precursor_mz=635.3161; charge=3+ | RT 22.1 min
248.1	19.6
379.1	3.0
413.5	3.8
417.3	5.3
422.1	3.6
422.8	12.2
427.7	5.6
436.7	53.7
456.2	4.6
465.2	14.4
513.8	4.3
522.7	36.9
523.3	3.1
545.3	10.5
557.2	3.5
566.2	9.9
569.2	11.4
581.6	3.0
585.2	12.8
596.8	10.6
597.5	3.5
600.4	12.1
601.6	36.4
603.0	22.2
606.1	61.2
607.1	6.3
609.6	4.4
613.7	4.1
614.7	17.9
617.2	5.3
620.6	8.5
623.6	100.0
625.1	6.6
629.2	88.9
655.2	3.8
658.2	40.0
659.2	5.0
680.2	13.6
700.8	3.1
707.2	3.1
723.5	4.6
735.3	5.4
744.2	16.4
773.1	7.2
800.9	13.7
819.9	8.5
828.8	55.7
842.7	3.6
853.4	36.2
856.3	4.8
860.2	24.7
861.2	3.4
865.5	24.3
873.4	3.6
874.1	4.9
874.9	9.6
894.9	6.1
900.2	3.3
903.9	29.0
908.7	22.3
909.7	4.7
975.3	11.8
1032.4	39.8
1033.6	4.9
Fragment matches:
417.3 → y3
436.7 → b6^2+
465.2 → b7^2+
522.7 → b8^2+
545.3 → y4
566.2 → b9^2+
585.2 → y10^2+
614.7 → b10-H2O^2+
623.6 → b10^2+
629.2 → precursor-H2O^3+
658.2 → y5
659.2 → y5 isotope
680.2 → b11^2+
744.2 → b12^2+
773.1 → y6
800.9 → b13^2+
860.2 → y7
861.2 → y7 isotope
865.5 → b14^2+
975.3 → y8
1032.4 → y9
1033.6 → y9 isotope
Interpretation: [TMT6plex]-PTGSYHGDSDLQLER
Posterior probability: 99%
PTMs: a TMT 6/10/11-plex tag on the N-terminus
Molecular formula: C78[13C]4H127N22[15N]O29
Calculated mass: 1902.9275 Da
Bond coverage: 10 of 14
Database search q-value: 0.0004
Measured neutral mass: 1902.926 Da
Termini: one end was not made by the enzyme
Residues whose order the peaks leave open: P1-Y5

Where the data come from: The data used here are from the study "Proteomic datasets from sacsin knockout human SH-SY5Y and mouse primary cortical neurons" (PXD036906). The biological material was derived from Mus musculus. Cleaved with trypsin. The fragmentation method was CID. The fragment scans are low resolution (about ±0.5 m/z).